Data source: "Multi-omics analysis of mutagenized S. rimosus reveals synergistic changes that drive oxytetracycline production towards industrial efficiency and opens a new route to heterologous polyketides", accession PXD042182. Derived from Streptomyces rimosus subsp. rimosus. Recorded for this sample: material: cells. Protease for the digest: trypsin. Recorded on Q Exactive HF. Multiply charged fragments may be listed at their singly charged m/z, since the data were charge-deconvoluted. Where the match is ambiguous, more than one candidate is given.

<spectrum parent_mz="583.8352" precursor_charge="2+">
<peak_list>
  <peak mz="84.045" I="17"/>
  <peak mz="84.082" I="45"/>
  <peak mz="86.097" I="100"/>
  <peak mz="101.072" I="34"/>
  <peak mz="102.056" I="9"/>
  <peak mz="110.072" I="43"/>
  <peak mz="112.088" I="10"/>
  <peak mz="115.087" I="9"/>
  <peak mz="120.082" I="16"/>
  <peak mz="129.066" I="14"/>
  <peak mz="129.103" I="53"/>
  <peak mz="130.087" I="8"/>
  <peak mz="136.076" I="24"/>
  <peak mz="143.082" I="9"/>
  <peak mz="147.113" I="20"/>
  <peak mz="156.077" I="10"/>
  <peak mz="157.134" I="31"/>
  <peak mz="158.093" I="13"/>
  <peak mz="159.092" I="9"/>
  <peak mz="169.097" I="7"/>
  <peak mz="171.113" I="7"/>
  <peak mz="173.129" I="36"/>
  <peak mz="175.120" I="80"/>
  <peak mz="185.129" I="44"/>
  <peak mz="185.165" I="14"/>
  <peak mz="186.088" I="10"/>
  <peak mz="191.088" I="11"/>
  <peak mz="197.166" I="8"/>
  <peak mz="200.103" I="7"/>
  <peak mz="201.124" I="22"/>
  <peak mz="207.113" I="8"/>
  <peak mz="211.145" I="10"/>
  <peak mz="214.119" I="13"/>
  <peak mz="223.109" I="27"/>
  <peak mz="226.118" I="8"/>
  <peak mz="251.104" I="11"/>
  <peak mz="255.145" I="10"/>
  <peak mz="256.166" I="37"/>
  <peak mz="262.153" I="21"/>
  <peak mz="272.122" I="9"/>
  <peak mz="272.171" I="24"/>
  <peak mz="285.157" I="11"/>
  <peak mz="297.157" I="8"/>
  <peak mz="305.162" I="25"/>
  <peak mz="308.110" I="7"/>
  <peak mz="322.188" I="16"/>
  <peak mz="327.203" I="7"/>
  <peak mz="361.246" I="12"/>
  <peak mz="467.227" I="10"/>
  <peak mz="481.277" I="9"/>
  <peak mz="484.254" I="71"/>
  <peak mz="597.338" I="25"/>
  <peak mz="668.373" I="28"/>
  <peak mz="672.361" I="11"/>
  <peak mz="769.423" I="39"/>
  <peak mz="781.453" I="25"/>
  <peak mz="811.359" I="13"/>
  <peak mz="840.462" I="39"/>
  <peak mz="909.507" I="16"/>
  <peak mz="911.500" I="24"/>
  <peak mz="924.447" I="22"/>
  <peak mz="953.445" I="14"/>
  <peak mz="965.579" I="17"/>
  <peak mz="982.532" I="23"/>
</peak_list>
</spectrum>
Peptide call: LAAAATALPPDR (90%)
Modifications: none; Calculated mass: 1165.6455 Da; Bonds covered: 8 of 11; Precursor neutral mass: 1165.656 Da
Fragment annotation:
  86.097 Imm-L/I
  112.088 Imm-R-NH3
  115.087 internal AA-CO
  143.082 internal AA
  157.134 a2
  158.093 y1-NH3
  175.120 y1
  185.129 b2
  211.145 internal LP
  214.119 internal AAA
  256.166 b3
  285.157 internal AAAA
  327.203 b4
  467.227 y4-NH3
  481.277 b6-H2O
  484.254 y4
  597.338 y5
  668.373 y6
  769.423 y7
  840.462 y8
  911.500 y9
  982.532 y10